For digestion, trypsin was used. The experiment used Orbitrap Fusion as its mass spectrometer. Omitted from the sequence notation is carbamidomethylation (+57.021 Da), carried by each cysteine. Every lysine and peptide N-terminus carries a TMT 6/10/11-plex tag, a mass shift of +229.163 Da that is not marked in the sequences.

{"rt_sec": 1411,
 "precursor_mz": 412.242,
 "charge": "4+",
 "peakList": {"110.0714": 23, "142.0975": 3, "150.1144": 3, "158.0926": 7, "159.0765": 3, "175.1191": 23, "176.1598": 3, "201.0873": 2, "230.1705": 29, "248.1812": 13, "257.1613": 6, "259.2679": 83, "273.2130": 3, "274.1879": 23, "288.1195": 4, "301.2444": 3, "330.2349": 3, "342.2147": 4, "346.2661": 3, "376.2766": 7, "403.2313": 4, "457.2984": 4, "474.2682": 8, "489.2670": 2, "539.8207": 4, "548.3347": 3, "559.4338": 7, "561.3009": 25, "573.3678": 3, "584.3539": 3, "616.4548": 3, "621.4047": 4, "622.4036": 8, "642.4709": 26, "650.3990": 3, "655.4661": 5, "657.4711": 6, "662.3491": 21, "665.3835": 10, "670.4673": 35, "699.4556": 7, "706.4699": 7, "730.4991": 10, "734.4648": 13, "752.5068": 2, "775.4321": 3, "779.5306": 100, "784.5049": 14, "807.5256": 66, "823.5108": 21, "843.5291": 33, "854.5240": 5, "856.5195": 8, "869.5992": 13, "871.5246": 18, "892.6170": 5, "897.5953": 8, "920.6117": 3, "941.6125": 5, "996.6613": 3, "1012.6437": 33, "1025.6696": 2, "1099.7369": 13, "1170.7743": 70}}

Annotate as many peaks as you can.
- 175.1191: y1
- 274.1879: y2
- 403.2313: y3
- 474.2682: y4
- 561.3009: y5
- 662.3491: y6
- 775.4321: y7
- 734.4648: b2
- 871.5246: b3
- 158.0926: y1-NH3
- 257.1613: y2-NH3
- 670.4673: b2-CH4SO
- 807.5256: b3-CH4SO
- 920.6117: b4-CH4SO
- 706.4699: a2
- 843.5291: a3
- 288.1195: int. SAE
- 110.0714: imm(H)
- 230.1705: intact tag

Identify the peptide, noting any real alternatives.
M[Oxidation]KHLTSAEVR
Estimated confidence: 0.99

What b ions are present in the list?
b2 and b3.